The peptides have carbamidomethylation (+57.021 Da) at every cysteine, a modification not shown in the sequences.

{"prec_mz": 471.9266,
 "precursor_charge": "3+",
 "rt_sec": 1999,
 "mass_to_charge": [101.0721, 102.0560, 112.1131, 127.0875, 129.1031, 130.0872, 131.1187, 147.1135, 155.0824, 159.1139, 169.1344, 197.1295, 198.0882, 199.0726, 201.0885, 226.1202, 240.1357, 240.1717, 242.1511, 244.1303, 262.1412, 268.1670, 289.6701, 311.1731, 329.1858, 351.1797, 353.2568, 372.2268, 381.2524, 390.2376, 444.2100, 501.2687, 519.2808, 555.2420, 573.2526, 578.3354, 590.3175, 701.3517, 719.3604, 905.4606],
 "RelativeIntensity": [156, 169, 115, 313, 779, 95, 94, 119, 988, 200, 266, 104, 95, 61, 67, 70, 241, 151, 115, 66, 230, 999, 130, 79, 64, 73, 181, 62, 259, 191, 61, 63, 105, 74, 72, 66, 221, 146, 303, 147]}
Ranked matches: {"[Delta:H(2)C(2)]-AGLLQSVEAEKDK": "fairly confident, 90%"}
Monoisotopic mass: 1412.7511 Da | Mass error: +4.8 ppm | Cleavages seen: 10 of 12 | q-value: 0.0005 | Organism: Homo sapiens | Neutral mass: 1412.758 Da | Order not shown by the fragments: A1-G2, S6-V7
Annotation: [(268.1670, "b3"), (155.0824, "b2"), (129.1031, "y1-H2O"), (127.0875, "a2"), (719.3604, "y6"), (381.2524, "b4"), (262.1412, "y2"), (590.3175, "y5"), (390.2376, "y3"), (353.2568, "a4"), (102.0560, "imm E"), (101.0721, "imm Q"), (240.1717, "a3"), (905.4606, "y8"), (701.3517, "y6-H2O"), (147.1135, "y1"), (242.1511, "internal-LQ"), (519.2808, "y4"), (130.0872, "y1-NH3"), (311.1731, "internal-LQS-H2O"), (351.1797, "y6-H2O++"), (201.0885, "internal-EA"), (578.3354, "b6-H2O"), (244.1303, "y2-H2O"), (329.1858, "internal-LQS"), (501.2687, "y4-H2O"), (372.2268, "y3-H2O"), (444.2100, "internal-QSVE")]

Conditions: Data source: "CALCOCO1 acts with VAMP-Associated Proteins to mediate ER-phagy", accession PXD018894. The analysed material came from Homo sapiens. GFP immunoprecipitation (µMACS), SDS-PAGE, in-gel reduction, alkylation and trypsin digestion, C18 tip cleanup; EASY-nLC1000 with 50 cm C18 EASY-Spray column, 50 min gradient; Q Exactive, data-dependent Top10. Experimental condition: strain: Flp-In T-REx HEK293; material: cell lysate; genotype: stable expression of EGFP-CALCOCO1; treatment: bait: EGFP-CALCOCO1; extract: GFP immunoprecipitate. The peptides come from proteins digested with trypsin. Acquisition: HCD on Q Exactive.